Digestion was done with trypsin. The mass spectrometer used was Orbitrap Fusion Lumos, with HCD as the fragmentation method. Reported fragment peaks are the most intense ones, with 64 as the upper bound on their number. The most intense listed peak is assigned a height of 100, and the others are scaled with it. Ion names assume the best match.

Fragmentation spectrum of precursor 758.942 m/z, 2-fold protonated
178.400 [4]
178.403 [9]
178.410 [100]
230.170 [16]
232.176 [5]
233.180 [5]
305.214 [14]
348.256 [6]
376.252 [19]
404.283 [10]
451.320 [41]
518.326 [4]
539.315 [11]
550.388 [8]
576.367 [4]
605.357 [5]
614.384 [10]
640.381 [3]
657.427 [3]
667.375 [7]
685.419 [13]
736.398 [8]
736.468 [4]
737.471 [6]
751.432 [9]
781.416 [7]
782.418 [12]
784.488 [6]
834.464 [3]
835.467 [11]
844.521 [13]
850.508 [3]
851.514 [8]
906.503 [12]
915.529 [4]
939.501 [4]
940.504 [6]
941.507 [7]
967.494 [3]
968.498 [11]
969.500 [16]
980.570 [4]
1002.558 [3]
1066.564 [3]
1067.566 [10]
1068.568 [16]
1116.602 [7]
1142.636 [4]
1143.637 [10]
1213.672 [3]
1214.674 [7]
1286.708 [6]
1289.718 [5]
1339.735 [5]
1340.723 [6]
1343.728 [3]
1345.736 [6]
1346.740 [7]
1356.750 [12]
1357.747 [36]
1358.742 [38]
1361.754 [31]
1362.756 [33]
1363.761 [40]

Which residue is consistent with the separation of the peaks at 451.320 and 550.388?
The distance between the peaks is 99.068, which fits the residue mass of valine (V), 99.068.

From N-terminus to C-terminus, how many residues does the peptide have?
Residue count: 7.

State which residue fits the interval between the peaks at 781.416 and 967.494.
The difference is 186.078, which corresponds to tryptophan (W), residue mass 186.079.

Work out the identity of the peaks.
| m/z | ion |
|---|---|
| 451.320 | y1 |
| 550.388 | y2 |
| 736.468 | y3 |
| 850.508 | y4 |
| 376.252 | b1 |
| 539.315 | b2 |
| 667.375 | b3 |
| 781.416 | b4 |
| 967.494 | b5 |
| 1066.564 | b6 |
| 348.256 | a1 |
| 939.501 | a5 |
| 305.214 | tag ion |

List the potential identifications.
[+304.2071]-AYQNWVK[+304.2071]
Probability: 99%

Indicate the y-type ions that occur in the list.
y1, y2, y3 and y4.

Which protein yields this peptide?
Endothelin-converting enzyme 1 (ECE1, P42892), residues 681 to 687.

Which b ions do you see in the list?
b1, b2, b3, b4, b5 and b6.

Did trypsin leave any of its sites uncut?
No missed cleavages.